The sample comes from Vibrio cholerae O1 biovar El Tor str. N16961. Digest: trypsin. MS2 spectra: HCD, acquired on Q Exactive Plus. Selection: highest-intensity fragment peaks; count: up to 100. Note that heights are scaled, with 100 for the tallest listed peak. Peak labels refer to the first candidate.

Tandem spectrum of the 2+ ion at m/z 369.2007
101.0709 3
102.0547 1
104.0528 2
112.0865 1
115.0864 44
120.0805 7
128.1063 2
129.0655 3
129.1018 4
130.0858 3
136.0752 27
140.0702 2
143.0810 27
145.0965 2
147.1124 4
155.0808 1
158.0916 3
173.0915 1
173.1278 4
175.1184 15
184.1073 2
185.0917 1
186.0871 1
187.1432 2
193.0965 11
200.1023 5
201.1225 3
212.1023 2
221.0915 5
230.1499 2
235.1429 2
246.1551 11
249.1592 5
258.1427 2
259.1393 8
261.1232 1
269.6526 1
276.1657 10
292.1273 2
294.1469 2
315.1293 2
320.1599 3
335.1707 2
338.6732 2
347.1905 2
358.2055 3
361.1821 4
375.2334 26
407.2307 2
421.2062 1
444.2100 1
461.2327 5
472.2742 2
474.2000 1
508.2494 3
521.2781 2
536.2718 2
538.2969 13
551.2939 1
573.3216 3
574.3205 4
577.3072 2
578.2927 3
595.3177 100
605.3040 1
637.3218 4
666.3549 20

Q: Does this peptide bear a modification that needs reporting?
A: No, nothing to report.

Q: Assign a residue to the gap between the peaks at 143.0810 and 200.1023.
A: With a residue mass of 57.0215, glycine (G) matches the gap of 57.0213.

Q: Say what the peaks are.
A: 175.1184 y1 +R, 276.1657 y2 +T, 375.2334 y3 +V, 538.2969 y4 +Y, 269.6526 y4 2+, 595.3177 y5 +G, 666.3549 y6 +A, 143.0810 b2 +AA, 200.1023 b3 +G, 158.0916 y1-NH3, 259.1393 y2-NH3, 358.2055 y3-NH3, 577.3072 y5-H2O, 578.2927 y5-NH3, 115.0864 a2, 101.0709 internal-AG-CO, 129.0655 internal-AG, 173.1278 internal-VT-CO, 193.0965 internal-GY-CO, 201.1225 internal-VT, 221.0915 internal-GY, 292.1273 internal-AGY, 320.1599 internal-GYV, 421.2062 internal-GYVT, 112.0865 immonium R-NH3, 136.0752 immonium Y

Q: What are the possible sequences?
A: AAGYVTR, 0.99

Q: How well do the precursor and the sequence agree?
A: Theory gives m/z 369.2007; the error is then +0.1 ppm.

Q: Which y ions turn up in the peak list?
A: y1, y2, y3, y4, y5 and y6.